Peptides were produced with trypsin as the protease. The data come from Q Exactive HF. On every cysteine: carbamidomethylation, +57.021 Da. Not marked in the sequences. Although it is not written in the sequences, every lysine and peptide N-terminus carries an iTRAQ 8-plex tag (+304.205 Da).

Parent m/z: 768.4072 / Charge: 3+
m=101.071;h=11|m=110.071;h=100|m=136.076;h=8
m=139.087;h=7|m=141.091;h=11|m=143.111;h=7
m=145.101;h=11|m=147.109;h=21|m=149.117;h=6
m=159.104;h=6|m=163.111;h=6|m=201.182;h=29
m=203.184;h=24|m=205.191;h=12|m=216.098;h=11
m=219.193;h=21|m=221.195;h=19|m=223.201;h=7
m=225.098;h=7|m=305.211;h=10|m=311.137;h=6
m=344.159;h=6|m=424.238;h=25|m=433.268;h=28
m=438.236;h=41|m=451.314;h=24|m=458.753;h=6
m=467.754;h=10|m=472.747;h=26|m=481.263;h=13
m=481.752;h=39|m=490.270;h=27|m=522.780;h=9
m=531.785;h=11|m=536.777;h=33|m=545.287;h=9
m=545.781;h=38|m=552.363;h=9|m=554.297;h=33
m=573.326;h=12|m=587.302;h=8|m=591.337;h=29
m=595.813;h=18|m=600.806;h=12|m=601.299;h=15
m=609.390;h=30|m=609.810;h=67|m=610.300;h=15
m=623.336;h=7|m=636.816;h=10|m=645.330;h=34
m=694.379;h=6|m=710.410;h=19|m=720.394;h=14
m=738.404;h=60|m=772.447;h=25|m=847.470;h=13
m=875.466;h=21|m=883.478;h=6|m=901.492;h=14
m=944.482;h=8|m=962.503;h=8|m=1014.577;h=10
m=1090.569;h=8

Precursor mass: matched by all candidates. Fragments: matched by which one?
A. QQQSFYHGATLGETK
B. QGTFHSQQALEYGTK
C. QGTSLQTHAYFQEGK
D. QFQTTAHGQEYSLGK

B fits best.

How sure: 0.99
Peak identities: 101.071 imm(Q), 110.071 imm(H), 136.076 imm(Y), 216.098 int SQ, 225.098 int HS, 305.211 intact tag, 433.268 b1, 438.236 b5^2+, 451.314 y1, 472.747 b6-H2O^2+, 481.752 b6^2+, 536.777 b7-H2O^2+, 545.781 b7^2+, 552.363 y2, 573.326 b3-H2O, 591.337 b3, 600.806 b8-H2O^2+, 601.299 b8-NH3^2+, 609.390 y3, 609.810 b8^2+, 636.816 b9-NH3^2+, 645.330 b9^2+, 710.410 a4, 720.394 b4-H2O, 738.404 b4, 772.447 y4, 847.470 a5, 875.466 b5, 883.478 y5-H2O, 901.492 y5, 944.482 b6-H2O, 962.503 b6, 1014.577 y6, 1090.569 b7